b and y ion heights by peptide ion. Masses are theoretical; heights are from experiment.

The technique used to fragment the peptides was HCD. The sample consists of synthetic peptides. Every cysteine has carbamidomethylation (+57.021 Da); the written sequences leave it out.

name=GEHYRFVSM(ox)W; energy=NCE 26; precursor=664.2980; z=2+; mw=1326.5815
#m/z	Int. [%]	assignment
205.097	20.8	y1
324.130	33.3	b3
352.133	25.0	y2
439.165	33.3	y3
445.219	12.5	b7^2+
487.194	8.3	b4
488.735	25.0	b8^2+
562.253	83.3	b9^2+
571.266	100.0	y8^2+
643.295	16.7	b5
685.301	4.2	y5
790.363	12.5	b6
841.403	20.8	y6
889.432	79.2	b7
976.464	29.2	b8
1004.466	41.7	y7
1123.499	29.2	b9
1141.525	12.5	y8

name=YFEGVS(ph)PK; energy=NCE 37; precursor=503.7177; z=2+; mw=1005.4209
#m/z	Int. [%]	assignment
147.113	41.0	y1
244.166	100.0	y2
311.139	20.0	b2
411.164	11.0	y3
567.254	30.0	y5
696.296	10.0	y6
843.365	16.0	y7

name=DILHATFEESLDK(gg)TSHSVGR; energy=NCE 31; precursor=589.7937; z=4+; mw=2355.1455
#m/z	Int. [%]	assignment
175.119	5.0	y1
229.118	12.0	b2
232.140	14.0	y2
278.154	6.0	y5^2+
321.670	3.0	y6^2+
326.177	3.0	b6^2+
331.209	11.0	y3
367.520	2.0	y9^3+
372.193	7.0	y7^2+
399.711	2.0	b7^2+
405.214	8.0	y10^3+
418.241	34.0	y4
434.225	6.0	y11^3+
464.232	6.0	b8^2+
479.261	17.0	b4
493.262	32.0	y8^2+
520.253	2.0	y13^3+
528.753	3.0	b9^2+
550.298	26.0	b5
550.776	100.0	y9^2+
555.300	17.0	y5
572.269	2.0	b10^2+
607.318	50.0	y10^2+
642.332	33.0	y6
650.834	83.0	y11^2+
651.346	89.0	b6
672.324	10.0	y17^3+
710.019	4.0	y18^3+
715.355	43.0	y12^2+
743.379	34.0	y7
779.876	12.0	y13^2+
798.414	20.0	b7
853.411	3.0	y14^2+
903.934	3.0	y15^2+
927.457	36.0	b8
939.453	6.0	y16^2+
985.517	5.0	y8
1056.500	15.0	b9
1100.544	6.0	y9
1143.532	8.0	b10